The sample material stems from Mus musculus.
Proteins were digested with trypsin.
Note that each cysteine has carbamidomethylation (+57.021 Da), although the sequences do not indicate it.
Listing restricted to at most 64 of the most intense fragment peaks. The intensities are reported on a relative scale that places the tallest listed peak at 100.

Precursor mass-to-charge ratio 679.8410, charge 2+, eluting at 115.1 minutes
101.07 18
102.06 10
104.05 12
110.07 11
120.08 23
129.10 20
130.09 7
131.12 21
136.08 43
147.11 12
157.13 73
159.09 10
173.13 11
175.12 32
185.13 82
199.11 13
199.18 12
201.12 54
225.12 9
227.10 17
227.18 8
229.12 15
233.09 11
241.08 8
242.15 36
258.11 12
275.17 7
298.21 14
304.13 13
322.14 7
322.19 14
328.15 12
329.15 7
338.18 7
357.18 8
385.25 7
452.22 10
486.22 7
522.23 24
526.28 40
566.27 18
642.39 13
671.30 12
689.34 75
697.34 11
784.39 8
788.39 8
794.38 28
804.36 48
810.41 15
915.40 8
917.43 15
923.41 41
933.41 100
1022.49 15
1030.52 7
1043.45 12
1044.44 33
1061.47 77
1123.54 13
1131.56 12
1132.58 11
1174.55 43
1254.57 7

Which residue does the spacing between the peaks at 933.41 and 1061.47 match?
The residue mass of glutamine (Q) is 128.06, which matches the gap of 128.06.

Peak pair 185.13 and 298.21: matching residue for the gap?
Delta = 113.08; match: leucine or isoleucine (L/I) (residue mass 113.08).

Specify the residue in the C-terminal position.
Arginine (R)

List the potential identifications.
ALLQEDYGFFR, 99%

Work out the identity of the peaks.
m/z 933.41: y7
m/z 185.13: b2
m/z 1061.47: y8
m/z 689.34: y5
m/z 157.13: a2
m/z 804.36: y6
m/z 136.08: immonium Y
m/z 1174.55: y9
m/z 526.28: y4
m/z 242.15: int(LQ)
m/z 1044.44: y8-NH3
m/z 175.12: y1
m/z 522.23: y8-H2O++
m/z 120.08: immonium F
m/z 101.07: immonium Q
m/z 298.21: b3
m/z 322.19: y2
m/z 1043.45: y8-H2O
m/z 199.18: int(LL-CO)
m/z 258.11: int(QE)
m/z 452.22: y3-NH3
m/z 102.06: immonium E
m/z 915.40: y7-H2O
m/z 227.18: int(LL)
Probably co-isolated: DIQEAGGIMTVEDLNNYR [z=3] - b2 229.12, y2 338.18, b3 357.18, b4 486.22, y4 566.27, b7 671.30, b8 784.39, y6 794.38, y7 923.41, y8 1022.49, y9 1123.54, y10 1254.57